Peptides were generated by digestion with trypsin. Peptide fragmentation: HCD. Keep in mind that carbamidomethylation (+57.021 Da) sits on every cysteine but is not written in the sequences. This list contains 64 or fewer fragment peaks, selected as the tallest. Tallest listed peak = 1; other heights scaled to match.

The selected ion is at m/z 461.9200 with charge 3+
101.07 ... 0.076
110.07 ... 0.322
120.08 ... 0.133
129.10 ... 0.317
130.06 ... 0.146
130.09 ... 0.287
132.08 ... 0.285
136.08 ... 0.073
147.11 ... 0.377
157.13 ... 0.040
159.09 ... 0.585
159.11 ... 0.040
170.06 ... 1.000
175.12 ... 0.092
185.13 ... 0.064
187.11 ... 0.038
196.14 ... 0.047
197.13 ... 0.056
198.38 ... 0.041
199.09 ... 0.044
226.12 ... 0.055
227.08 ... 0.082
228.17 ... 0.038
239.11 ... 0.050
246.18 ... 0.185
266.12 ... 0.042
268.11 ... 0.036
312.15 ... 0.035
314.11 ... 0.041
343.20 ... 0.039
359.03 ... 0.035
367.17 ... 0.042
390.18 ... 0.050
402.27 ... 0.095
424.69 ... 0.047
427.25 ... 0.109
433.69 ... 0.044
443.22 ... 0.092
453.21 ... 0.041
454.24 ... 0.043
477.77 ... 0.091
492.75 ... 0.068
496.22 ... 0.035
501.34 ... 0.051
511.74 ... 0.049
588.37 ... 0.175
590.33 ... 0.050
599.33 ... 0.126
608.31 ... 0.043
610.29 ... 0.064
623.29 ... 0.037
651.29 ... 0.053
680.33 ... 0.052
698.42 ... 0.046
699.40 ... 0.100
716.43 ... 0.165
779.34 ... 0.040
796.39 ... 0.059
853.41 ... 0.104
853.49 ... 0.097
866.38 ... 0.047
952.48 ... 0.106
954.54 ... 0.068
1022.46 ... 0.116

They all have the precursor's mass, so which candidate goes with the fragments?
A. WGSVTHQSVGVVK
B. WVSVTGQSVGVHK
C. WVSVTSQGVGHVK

Option: A; peptide: WGSVTHQSVGVVK. Matched b and y ions by option: 11 for A, 2 for B and 3 for C.

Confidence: good
Annotated peaks:
| m/z | ion |
|---|---|
| 147.11 | y1 |
| 246.18 | y2 |
| 402.27 | y4 |
| 501.34 | y5 |
| 588.37 | y6 |
| 716.43 | y7 |
| 853.49 | y8 |
| 427.25 | y8++ |
| 954.54 | y9 |
| 477.77 | y9++ |
| 599.33 | y12++ |
| 129.10 | y1-H2O |
| 130.09 | y1-NH3 |
| 228.17 | y2-H2O |
| 698.42 | y7-H2O |
| 699.40 | y7-NH3 |
| 590.33 | y12-H2O++ |
| 779.34 | b7-NH3 |
| 390.18 | b7-NH3++ |
| 866.38 | b8-NH3 |
| 433.69 | b8-NH3++ |
| 1022.46 | b10-NH3 |
| 511.74 | b10-NH3++ |
| 159.11 | int SV-CO |
| 187.11 | int SV |
| 239.11 | int TH |
| 266.12 | int HQ |
| 343.20 | int SVGV |
| 367.17 | int THQ |
| 101.07 | imm. Q |
| 110.07 | imm. H |
| 159.09 | imm. W |